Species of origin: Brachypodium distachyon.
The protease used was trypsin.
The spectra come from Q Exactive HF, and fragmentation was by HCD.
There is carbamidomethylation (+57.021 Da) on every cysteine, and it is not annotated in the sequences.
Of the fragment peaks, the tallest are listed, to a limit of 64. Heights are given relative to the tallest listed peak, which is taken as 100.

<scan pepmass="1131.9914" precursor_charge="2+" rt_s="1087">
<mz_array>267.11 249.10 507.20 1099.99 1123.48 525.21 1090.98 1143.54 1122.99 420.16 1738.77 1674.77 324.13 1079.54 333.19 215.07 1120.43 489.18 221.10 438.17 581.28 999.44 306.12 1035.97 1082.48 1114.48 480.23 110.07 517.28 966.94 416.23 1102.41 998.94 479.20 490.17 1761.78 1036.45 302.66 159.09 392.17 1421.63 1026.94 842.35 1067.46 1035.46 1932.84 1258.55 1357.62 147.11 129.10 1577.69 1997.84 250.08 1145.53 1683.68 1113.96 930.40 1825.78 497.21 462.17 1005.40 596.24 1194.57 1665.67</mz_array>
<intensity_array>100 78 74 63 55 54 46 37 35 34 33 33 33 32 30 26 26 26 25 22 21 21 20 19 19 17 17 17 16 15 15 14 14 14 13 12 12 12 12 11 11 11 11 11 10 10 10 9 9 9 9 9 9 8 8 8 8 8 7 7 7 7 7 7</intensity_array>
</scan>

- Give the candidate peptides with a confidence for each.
  EHGNSPGYYDGRYWTM(+15.99)WK (firm, 99%)

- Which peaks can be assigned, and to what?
  110.07 (Imm-H) | 129.10 (y1-H2O) | 147.11 (y1) | 159.09 (Imm-W) | 249.10 (b2-H2O) | 267.11 (b2) | 306.12 (b3-H2O) | 324.13 (b3) | 333.19 (y2) | 416.23 (y3-CH4SO) | 420.16 (b4-H2O) | 438.17 (b4) | 480.23 (y3) | 497.21 (a5) | 507.20 (b5-H2O) | 517.28 (y4-CH4SO) | 525.21 (b5) | 581.28 (y4) | 596.24 (int PGYYD) | 842.35 (b8) | 930.40 (y6) | 966.94 (y16-CH4SO²⁺) | 998.94 (y16²⁺) | 999.44 (y16²⁺ M+1) | 1005.40 (b9) | 1035.46 (y17-CH4SO²⁺) | 1035.97 (y17-CH4SO²⁺ M+1) | 1067.46 (y17²⁺) | 1079.54 (y8-CH4SO) | 1099.99 (precursor-CH4SO²⁺) | 1102.41 (b10-H2O) | 1120.43 (b10) | 1122.99 (precursor-H2O²⁺) | 1123.48 (precursor-NH3²⁺) | 1143.54 (y8) | 1194.57 (y9-CH4SO) | 1258.55 (y9) | 1421.63 (y10) | 1665.67 (b14-NH3) | 1674.77 (y13-CH4SO) | 1738.77 (y13) | 1825.78 (y14)